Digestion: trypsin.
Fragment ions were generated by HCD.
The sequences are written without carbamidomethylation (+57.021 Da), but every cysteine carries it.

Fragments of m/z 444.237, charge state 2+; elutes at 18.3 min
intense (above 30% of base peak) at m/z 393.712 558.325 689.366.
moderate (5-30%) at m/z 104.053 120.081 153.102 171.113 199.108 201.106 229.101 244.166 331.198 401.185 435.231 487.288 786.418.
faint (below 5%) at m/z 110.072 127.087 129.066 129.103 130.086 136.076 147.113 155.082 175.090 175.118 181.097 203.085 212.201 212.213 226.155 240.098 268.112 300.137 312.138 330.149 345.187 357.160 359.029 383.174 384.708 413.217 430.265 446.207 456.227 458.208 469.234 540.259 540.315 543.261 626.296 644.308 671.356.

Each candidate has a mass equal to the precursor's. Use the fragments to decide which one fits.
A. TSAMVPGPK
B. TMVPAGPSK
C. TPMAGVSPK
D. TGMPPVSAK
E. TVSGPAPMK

TPMAGVSPK (C).

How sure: very strong
Peak annotations: 104.053: imm M | 129.066: internal AG | 129.103: y1-H2O | 130.086: y1-NH3 | 147.113: y1 | 171.113: a2 | 175.090: internal MA-CO | 181.097: b2-H2O | 199.108: b2 | 201.106: internal PM-CO | 203.085: internal MA | 226.155: y2-H2O | 229.101: internal PM | 244.166: y2 | 300.137: internal PMA | 312.138: b3-H2O | 330.149: b3 | 331.198: y3 | 345.187: y7(2+) | 357.160: internal PMAG | 383.174: b4-H2O | 384.708: y8-H2O(2+) | 393.712: y8(2+) | 401.185: b4 | 430.265: y4 | 435.231: precursor-H2O(2+) | 456.227: internal PMAGV | 458.208: b5 | 487.288: y5 | 540.315: y6-H2O | 543.261: internal PMAGVS | 558.325: y6 | 626.296: b7-H2O | 644.308: b7 | 671.356: y7-H2O | 689.366: y7 | 786.418: y8